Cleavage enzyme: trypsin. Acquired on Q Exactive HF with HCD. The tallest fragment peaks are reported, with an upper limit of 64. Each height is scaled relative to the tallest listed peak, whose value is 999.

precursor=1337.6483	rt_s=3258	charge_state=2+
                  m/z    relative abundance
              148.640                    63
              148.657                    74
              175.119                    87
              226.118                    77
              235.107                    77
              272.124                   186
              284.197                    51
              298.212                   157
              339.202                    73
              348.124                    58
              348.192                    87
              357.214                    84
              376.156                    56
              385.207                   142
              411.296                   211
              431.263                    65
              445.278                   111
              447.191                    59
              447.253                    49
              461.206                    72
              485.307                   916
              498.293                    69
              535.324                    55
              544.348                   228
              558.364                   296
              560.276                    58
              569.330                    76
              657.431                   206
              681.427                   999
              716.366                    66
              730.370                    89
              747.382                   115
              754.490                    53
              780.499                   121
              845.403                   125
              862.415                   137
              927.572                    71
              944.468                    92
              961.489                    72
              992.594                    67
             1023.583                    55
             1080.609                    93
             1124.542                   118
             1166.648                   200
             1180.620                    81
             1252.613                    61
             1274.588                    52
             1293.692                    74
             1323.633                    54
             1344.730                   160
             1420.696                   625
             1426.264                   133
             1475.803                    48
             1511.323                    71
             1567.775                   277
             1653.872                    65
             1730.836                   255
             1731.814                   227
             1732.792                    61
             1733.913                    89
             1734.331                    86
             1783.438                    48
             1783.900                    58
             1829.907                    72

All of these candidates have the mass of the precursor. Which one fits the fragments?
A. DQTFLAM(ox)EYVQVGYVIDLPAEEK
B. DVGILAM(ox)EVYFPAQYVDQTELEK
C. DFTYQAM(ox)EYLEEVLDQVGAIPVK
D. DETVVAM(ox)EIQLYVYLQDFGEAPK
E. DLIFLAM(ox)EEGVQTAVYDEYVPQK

B

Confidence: 99%
Peaks accounted for: 747.382 [y6], 862.415 [y7 +D], 961.489 [y8 +V], 1124.542 [y9 +Y], 1252.613 [y10 +Q], 1323.633 [y11 +A], 1420.696 [y12 +P], 1567.775 [y13 +F], 1730.836 [y14 +Y], 1829.907 [y15 +V], 272.124 [b3 +DVG], 385.207 [b4 +I], 498.293 [b5 +L], 569.330 [b6 +A], 716.366 [b7 +M(ox)], 845.403 [b8 +E], 944.468 [b9 +V], 730.370 [y6-17], 357.214 [a4], 284.197 [internal GIL], 298.212 [internal ILA], 348.124 [internal AM(ox)E], 376.156 [internal M(ox)EV], 447.191 [internal AM(ox)EV], 461.206 [internal LAM(ox)E]